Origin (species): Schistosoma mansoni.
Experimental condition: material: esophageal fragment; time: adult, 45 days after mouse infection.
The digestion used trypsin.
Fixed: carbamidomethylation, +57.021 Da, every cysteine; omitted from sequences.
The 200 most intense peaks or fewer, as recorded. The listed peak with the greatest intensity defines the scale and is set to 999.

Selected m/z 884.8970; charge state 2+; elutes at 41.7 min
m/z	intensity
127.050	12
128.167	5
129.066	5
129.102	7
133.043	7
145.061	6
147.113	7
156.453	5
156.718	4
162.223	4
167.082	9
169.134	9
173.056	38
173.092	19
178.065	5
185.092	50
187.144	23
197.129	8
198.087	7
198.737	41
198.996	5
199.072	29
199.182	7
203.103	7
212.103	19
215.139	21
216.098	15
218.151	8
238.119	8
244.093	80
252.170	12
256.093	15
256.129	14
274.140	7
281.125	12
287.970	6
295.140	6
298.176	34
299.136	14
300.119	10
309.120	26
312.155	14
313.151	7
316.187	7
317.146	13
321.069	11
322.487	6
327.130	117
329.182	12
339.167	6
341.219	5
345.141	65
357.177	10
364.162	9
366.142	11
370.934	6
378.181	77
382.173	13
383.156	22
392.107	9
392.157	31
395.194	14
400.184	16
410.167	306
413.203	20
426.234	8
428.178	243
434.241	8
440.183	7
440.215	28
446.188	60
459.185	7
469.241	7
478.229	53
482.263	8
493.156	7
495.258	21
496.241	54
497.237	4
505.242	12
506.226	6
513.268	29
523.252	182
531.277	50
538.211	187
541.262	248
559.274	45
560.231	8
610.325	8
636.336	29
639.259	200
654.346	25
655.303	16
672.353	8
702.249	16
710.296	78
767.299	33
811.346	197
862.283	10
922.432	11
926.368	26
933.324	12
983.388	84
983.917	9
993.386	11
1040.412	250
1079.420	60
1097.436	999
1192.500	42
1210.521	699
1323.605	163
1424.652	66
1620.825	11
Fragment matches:
147.113	y1 +K
218.151	y2 +A
378.181	y3 +C
538.211	y4 +C
639.259	y5 +T
710.296	y6 +A
811.346	y7 +T
926.368	y8 +D
983.388	y9 +G
1040.412	y10 +G
1097.436	y11 +G
1210.521	y12 +I
1323.605	y13 +I
1424.652	y14 +T
173.056	b2 +N[+0.9840]G
244.093	b3 +A
345.141	b4 +T
446.188	b5 +T
559.274	b6 +I
672.353	b7 +I
129.102	y1-H2O
1079.420	y11-H2O
1192.500	y12-H2O
327.130	b4-H2O
428.178	b5-H2O
541.262	b6-H2O
654.346	b7-H2O
145.061	a2
216.098	a3
317.146	a4
531.277	a6
129.066	int GA
173.092	int AT
185.092	int TT-H2O
187.144	int TI-CO
197.129	int TI-H2O
203.103	int TT
215.139	int TI
256.129	int ATT-H2O
274.140	int ATT
298.176	int TTI-H2O
316.187	int TTI
321.069	int CC
341.219	int IIGG
392.107	int CCA
493.156	int ATCC
133.043	imm C(cam)
Rank 1: N[+0.9840]GATTIIGGGDTATCCAK, probability 99%
PTMs: deamidation on N1; Molecular formula: C69H117N21O29S2; Theoretical neutral mass: 1767.7767 Da